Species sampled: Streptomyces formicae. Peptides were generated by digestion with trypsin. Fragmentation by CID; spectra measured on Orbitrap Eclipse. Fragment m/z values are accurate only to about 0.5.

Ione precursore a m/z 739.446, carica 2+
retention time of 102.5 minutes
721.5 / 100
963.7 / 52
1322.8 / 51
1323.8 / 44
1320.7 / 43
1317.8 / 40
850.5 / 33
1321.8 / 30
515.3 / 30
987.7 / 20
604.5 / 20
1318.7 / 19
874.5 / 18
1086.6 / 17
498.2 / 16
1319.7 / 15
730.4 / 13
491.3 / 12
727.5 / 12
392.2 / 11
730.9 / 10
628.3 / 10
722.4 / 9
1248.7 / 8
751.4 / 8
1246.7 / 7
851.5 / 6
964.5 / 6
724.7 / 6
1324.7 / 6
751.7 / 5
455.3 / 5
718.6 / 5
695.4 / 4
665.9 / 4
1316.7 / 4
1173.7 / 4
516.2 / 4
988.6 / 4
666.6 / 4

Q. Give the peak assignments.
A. 392.2 b1, 491.3 b2, 498.2 y4-NH3, 515.3 y4, 516.2 y4 isotope, 604.5 b3, 628.3 y5, 727.5 y6, 730.4 parent-H2O²⁺, 751.4 b4, 850.5 b5, 851.5 b5 isotope, 874.5 y7, 963.7 b6, 964.5 b6 isotope, 987.7 y8, 988.6 y8 isotope, 1086.6 y9, 1246.7 b8

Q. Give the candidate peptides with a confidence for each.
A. (+304.21)-SVLFVIPWGR
Probability correct: 0.99

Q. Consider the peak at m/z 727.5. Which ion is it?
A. m/z 727.5 is identified as y6, representing the last 6 residues (VIPWGR), charge 1+.

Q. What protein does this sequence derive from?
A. glycerol-3-phosphate dehydrogenase (KY5_4861, A0A291QDU9), residues 283 to 292; the same sequence is also encoded elsewhere (other genes: 1).

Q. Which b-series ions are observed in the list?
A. b1, b2, b3, b4, b5, b6 and b8.